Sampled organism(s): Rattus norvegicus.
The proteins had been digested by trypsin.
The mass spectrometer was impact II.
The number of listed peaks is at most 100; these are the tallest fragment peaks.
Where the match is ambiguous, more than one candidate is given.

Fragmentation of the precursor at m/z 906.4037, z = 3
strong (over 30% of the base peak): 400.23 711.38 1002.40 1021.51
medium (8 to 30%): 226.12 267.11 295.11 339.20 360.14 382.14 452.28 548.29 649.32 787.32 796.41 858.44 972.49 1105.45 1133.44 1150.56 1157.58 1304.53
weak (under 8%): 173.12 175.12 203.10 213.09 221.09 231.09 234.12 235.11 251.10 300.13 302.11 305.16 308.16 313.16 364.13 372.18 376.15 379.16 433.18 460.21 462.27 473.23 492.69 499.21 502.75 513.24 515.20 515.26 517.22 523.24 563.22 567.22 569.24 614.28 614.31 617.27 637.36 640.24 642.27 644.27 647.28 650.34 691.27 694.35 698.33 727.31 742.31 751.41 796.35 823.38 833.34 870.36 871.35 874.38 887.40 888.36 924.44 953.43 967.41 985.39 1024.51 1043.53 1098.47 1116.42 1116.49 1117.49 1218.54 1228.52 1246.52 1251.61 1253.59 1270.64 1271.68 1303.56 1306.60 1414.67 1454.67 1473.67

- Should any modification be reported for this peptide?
  No.

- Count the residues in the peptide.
  Residue count: 22.

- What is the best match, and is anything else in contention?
  DWSHNFTNMLGYTEPQFTELMR
Match probability: 0.99
Competing matches: nothing close

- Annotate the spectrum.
  * 175.12 = y1
* 502.75 = y8-NH3^2
* 548.29 = y4
* 567.22 = b9^2
* 640.24 = b5
* 649.32 = y5
* 787.32 = b6
* 796.41 = y6
* 870.36 = b7-H2O
* 888.36 = b7
* 985.39 = b8-NH3
* 1002.40 = b8
* 1021.51 = y8
* 1105.45 = a9
* 1116.42 = b9-NH3
* 1133.44 = b9
* 1150.56 = y9
* 1218.54 = a10
* 1228.52 = b10-H2O
* 1246.52 = b10
* 1251.61 = y10
* 1303.56 = b11
* 1414.67 = y11
* 1454.67 = y12-NH3

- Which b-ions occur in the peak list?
  b5, b6, b7, b8, b9, b10 and b11.

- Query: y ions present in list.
  y1, y4, y5, y6, y8, y9, y10 and y11.